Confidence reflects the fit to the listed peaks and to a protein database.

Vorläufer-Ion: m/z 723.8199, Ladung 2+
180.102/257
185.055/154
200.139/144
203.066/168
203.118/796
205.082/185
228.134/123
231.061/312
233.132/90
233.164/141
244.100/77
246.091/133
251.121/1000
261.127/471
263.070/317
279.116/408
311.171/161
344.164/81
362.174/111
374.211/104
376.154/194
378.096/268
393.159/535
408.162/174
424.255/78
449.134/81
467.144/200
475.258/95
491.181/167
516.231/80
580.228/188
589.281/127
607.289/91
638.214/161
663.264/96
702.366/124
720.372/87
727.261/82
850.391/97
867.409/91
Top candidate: FMNLTLM(ox)LM(ox)DDA
P(correct): 99%
PTMs: oxidation on M7 and oxidation on M9 | Chemical formula: C61H99N13O21S3 | Calculated mass: 1445.6241 Da | Precursor mass error: +0.8 ppm | Explained intensity: 57% | Bond coverage: 7 of 11 | Residues whose order the peaks leave open: F1-M2, L4-T5, M9-D10, D11-A12
Matched peaks:
mz,ion
251.121,a2
393.159,b3
279.116,b2
378.096,int. M(ox)DD
467.144,y4
376.154,int. LM(ox)D
580.228,y5
205.082,y2
408.162,int. M(ox)LM(ox)
491.181,int. LM(ox)DD
589.281,b5-H2O
702.366,b6-H2O
362.174,int. TLM(ox)
374.211,int. LM(ox)L
850.391,b7-NH3
663.264,y6-CH4SO
475.258,int. LTLM(ox)
867.409,b7
607.289,b5
720.372,b6
727.261,y6
344.164,int. TLM(ox)-H2O
449.134,y4-H2O
516.231,y5-CH4SO

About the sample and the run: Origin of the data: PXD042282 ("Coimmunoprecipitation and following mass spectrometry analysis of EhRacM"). The biological material was derived from Entamoeba histolytica HM-1:IMSS. DSP crosslinking, anti-HA agarose immunoprecipitation, HA-peptide elution; SP3 cleanup, reduction/alkylation, on-bead trypsin digestion; nanoLC C18 reverse-phase, Orbitrap Fusion Lumos DDA with HCD; Mascot/Scaffold search. Sample conditions: strain: HM-1:IMSS; material: trophozoites; genotype: empty vector (pEhEx-HA mock); treatment: DSP crosslinking; medium: BIS medium; extract: anti-HA co-immunoprecipitation eluate. Protein cleavage by trypsin. MS used: Orbitrap Fusion Lumos.